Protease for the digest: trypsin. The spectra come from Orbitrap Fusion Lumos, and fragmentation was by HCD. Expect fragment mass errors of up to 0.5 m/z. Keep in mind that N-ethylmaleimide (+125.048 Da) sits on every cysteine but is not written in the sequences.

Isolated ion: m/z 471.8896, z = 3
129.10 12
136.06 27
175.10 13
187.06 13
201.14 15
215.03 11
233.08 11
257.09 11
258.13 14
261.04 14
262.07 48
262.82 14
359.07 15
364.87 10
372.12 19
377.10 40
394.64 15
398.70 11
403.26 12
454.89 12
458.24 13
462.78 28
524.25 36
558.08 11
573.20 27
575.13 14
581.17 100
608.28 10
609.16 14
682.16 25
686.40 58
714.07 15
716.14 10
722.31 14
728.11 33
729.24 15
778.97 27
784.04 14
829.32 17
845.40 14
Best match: AYHVSQFGFDSR (almost certain)
PTMs: none
Theoretical neutral mass: 1412.6473 Da
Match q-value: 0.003
Ions assigned:
129.10 12 ?
136.06 27 imm(Y)
175.10 13 y1
187.06 13 ?
201.14 15 ?
215.03 11 ?
233.08 11 ?
257.09 11 ?
258.13 14 ?
261.04 14 ?
262.07 48 y2
262.82 14 ?
359.07 15 y3-H2O
364.87 10 y6(2+)
372.12 19 b3
377.10 40 y3
394.64 15 ?
398.70 11 ?
403.26 12 ?
454.89 12 ?
458.24 13 ?
462.78 28 ?
524.25 36 y4
558.08 11 b5
573.20 27 ?
575.13 14 ?
581.17 100 y5
608.28 10 ?
609.16 14 ?
682.16 25 ?
686.40 58 b6
714.07 15 ?
716.14 10 ?
722.31 14 ?
728.11 33 y6
729.24 15 y6 isotope
778.97 27 ?
784.04 14 ?
829.32 17 ?
845.40 14 ?